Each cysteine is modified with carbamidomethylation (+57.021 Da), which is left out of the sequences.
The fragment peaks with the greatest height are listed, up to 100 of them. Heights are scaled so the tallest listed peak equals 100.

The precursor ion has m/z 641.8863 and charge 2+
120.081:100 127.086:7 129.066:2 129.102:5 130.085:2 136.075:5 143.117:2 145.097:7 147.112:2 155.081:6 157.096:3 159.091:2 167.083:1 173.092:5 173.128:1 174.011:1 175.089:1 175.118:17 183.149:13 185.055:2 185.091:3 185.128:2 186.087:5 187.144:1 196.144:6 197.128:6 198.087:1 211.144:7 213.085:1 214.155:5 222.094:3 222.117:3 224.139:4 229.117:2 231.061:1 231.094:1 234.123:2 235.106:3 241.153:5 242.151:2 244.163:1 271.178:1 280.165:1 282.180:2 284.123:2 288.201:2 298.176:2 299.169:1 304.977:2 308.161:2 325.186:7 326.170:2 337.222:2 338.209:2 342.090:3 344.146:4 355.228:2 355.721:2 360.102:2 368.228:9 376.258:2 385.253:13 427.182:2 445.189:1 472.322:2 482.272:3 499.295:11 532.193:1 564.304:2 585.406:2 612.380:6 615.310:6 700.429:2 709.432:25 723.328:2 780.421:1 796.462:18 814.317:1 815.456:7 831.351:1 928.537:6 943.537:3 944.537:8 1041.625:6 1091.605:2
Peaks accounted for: 175.12 = y1, 288.20 = y2, 472.32 = y4, 585.41 = y5, 700.43 = y6, 815.46 = y7, 928.54 = y8, 1041.63 = y9, 242.15 = b2, 355.23 = b3, 271.18 = y2-NH3, 224.14 = b2-H2O, 337.22 = b3-H2O, 338.21 = b3-NH3, 214.16 = a2
Top hit: QLLLN[Deamidated]DIALLR, probability 90%
Modified residues: deamidation on N5 | Matched intensity: 14% | Bond coverage: 8 of 10 | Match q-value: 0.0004

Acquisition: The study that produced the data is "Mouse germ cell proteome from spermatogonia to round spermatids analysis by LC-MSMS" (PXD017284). The sample material stems from Mus musculus. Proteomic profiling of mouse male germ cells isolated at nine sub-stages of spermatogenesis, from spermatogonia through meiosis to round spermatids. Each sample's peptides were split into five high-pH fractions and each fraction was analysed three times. Sample conditions: material: male germ cells; fraction: fraction 3. Proteolysis was carried out with trypsin. Mass spectrometer Q Exactive HF, fragmentation HCD.